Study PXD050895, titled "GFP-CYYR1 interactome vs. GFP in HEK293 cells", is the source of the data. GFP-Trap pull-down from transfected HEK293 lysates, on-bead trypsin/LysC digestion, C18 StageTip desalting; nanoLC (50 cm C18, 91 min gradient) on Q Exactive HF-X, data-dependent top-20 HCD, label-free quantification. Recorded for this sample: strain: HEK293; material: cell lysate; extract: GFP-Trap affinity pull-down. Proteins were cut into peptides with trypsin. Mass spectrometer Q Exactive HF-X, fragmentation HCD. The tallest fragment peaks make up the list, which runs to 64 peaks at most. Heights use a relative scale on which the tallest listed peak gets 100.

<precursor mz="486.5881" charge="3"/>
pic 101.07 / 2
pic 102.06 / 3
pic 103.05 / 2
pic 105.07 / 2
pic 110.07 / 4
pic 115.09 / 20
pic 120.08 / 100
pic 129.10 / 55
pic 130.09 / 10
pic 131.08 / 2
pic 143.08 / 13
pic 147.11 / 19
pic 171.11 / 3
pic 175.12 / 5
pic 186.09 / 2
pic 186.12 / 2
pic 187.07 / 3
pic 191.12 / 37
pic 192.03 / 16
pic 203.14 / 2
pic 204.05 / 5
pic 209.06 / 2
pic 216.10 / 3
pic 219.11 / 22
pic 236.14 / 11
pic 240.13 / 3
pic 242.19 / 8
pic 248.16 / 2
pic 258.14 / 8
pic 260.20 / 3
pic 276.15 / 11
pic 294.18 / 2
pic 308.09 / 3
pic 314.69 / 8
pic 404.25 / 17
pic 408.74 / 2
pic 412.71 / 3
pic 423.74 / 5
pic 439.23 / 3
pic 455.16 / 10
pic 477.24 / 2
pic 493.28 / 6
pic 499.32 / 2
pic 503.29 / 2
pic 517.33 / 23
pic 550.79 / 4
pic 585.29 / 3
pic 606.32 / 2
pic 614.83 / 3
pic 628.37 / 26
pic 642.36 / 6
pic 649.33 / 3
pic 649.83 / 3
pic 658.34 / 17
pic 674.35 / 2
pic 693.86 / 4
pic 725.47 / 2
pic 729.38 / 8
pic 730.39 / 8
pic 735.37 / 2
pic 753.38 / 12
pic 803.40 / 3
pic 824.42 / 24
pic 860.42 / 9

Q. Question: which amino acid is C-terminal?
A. K, lysine.

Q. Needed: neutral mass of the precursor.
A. 1456.742 Da, which is the difference m/z − 1.00728 multiplied by 3.

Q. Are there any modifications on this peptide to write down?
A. Modifications to report: none.

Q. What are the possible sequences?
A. AASQDHVRGFLEK
Confidence: near certain

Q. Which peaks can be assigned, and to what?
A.
120.08 imm. F
129.10 y1-18
115.09 a2
147.11 y1
658.34 y11^2
143.08 b2
276.15 y2
130.09 y1-17
258.14 y2-18
729.38 precursor^2
493.28 y8^2
693.86 y12^2
110.07 imm. H
550.79 y9^2
102.06 imm. E
439.23 y11^3
649.83 y11-17^2
649.33 y11-18^2
614.83 y10^2
101.07 imm. Q
606.32 y10-17^2